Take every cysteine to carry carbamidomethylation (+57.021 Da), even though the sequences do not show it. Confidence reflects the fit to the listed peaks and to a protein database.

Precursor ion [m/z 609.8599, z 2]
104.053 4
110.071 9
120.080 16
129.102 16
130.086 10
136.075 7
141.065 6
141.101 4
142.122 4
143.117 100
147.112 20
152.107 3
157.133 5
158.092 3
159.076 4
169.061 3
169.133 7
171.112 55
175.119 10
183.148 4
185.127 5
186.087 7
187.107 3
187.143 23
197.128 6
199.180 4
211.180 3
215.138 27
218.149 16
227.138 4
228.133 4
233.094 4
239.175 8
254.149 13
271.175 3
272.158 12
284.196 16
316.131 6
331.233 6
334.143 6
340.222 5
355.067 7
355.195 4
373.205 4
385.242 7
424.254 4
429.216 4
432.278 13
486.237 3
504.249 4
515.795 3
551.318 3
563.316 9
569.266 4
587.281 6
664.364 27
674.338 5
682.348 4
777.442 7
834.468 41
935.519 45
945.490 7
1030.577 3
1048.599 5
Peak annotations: 104.053 -> imm(M), 129.102 -> y1-H2O, 130.086 -> y1-NH3, 141.065 -> internal-TG-H2O, 143.117 -> a2, 147.112 -> y1, 157.133 -> internal-IA-CO, 159.076 -> internal-TG, 171.112 -> b2, 185.127 -> internal-IA, 187.143 -> internal-LT-CO, 197.128 -> internal-LT-H2O, 215.138 -> internal-LT, 218.149 -> y2, 233.094 -> internal-TM, 254.149 -> internal-LTG-H2O, 272.158 -> internal-LTG, 284.196 -> b3, 316.131 -> internal-TMT-H2O, 331.233 -> y3, 334.143 -> internal-TMT, 373.205 -> internal-TGLT, 385.242 -> b4, 424.254 -> b5-H2O, 432.278 -> y4, 515.795 -> y10-H2O 2+, 563.316 -> y5, 664.364 -> y6, 777.442 -> y7, 834.468 -> y8, 935.519 -> y9, 1030.577 -> y10-H2O, 1048.599 -> y10
Call: GILTGLTMTIAK (prob. 99%)
Formula: C54H99N13O16S
Precursor mass error: -0.1 ppm
Cleavages seen: 10 of 11
Residues whose order the peaks leave open: G1-I2

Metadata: The digesting enzyme was trypsin. Instrument: Q Exactive. Fragment peaks have been charge-reduced to 1+ wherever their charge could be determined.